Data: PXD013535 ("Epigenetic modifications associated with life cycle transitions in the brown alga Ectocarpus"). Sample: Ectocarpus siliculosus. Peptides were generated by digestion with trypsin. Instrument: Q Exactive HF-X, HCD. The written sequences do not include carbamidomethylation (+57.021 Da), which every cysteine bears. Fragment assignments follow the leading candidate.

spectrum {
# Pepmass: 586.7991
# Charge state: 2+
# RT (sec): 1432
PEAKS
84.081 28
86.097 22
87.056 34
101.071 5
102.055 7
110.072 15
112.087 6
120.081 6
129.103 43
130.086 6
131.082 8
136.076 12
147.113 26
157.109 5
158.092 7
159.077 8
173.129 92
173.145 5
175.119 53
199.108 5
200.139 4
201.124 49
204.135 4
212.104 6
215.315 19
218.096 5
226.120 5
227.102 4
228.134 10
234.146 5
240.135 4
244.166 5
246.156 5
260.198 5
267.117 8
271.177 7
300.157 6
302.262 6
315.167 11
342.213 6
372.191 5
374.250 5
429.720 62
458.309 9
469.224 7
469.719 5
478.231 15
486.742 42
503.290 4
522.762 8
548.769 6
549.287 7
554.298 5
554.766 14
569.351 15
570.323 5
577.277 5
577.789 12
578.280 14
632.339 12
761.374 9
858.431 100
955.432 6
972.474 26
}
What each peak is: K-NH3 immonium at 84.081 | L/I immonium at 86.097 | N immonium at 87.056 | E immonium at 102.055 | R-NH3 immonium at 112.087 | y1-H2O at 157.109 | y1-NH3 at 158.092 | a2 at 173.129 | y1 at 175.119 | PE-CO internal at 199.108 | AK internal at 200.139 | b2 at 201.124 | NP internal at 212.104 | PE internal at 227.102 | LN internal at 228.134 | b3 at 315.167 | y6-H2O++ at 372.191 | y3 at 374.250 | y7++ at 429.720 | y8-NH3++ at 478.231 | y8++ at 486.742 | y4 at 503.290 | p-H2O++ at 577.789 | p-NH3++ at 578.280 | y5 at 632.339 | y6 at 761.374 | y7 at 858.431 | y8 at 972.474
Match: SLNPEEEAKR
Confidence in the match: 99%
Runners-up: n/a
Modified residues: none; Chemical formula: C48H81N15O19; Calculated mass: 1171.5833 Da; Error: +0.3 ppm; Cleavages seen: 7 of 9; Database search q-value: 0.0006; Source protein: SAP domain-containing protein (Esi_0006_0024, D8LQC6); Protein positions: 175-184; Species: Ectocarpus siliculosus; Order not shown by the fragments: S1-L2, A8-K9